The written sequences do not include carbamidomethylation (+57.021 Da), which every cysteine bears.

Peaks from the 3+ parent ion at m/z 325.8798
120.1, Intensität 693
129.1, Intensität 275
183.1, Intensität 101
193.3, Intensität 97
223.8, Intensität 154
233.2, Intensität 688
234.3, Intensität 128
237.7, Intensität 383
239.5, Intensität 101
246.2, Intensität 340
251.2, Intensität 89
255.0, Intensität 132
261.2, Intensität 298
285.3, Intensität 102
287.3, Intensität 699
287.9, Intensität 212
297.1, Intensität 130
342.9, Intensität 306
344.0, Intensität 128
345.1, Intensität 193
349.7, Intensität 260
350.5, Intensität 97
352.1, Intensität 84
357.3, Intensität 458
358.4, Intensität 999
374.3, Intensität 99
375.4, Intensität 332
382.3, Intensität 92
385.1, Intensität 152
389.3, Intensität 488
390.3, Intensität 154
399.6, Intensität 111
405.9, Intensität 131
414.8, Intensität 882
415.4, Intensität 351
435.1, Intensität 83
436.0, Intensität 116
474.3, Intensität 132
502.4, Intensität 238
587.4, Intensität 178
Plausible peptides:
1. FIKIVEVK: 0.99
PTMs: none
Elemental formula: C48H82N10O11
Monoisotopic mass: 974.6165 Da
Mass error: +1.1 ppm
From protein: Lon protease homolog, mitochondrial (LONP1, A0A8D1J7Z7)
Location: 139-146
Species: Sus scrofa
Stretches of unproven order: none
Peak assignments:
120.1, Intensität 693 immonium F
129.1, Intensität 275 none
183.1, Intensität 101 none
193.3, Intensität 97 none
223.8, Intensität 154 none
233.2, Intensität 688 a2
234.3, Intensität 128 none
237.7, Intensität 383 y4++
239.5, Intensität 101 none
246.2, Intensität 340 y2
251.2, Intensität 89 none
255.0, Intensität 132 none
261.2, Intensität 298 b2
285.3, Intensität 102 none
287.3, Intensität 699 none
287.9, Intensität 212 none
297.1, Intensität 130 none
342.9, Intensität 306 none
344.0, Intensität 128 none
345.1, Intensität 193 none
349.7, Intensität 260 none
350.5, Intensität 97 none
352.1, Intensität 84 none
357.3, Intensität 458 none
358.4, Intensität 999 y6++
374.3, Intensität 99 none
375.4, Intensität 332 y3
382.3, Intensität 92 none
385.1, Intensität 152 none
389.3, Intensität 488 b3
390.3, Intensität 154 b3 iso1
399.6, Intensität 111 none
405.9, Intensität 131 none
414.8, Intensität 882 y7++
415.4, Intensität 351 b7++
435.1, Intensität 83 none
436.0, Intensität 116 none
474.3, Intensität 132 y4
502.4, Intensität 238 b4
587.4, Intensität 178 y5

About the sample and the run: The origin of the sample is Sus scrofa domesticus. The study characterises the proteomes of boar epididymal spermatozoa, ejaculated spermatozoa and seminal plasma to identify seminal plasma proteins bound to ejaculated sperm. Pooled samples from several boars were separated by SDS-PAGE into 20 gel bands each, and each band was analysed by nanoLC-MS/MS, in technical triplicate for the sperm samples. Recorded for this sample: strain: Pietrain; material: ejaculated spermatozoa; health: mature fertile; fraction: gel band 3; extract: SDS extraction, SDS-PAGE in-gel tryptic digest. Digestion was done with trypsin. The peptide ions were fragmented by CID; the mass spectrometer was LTQ Orbitrap Velos. Expect fragment mass errors of up to 0.5 m/z.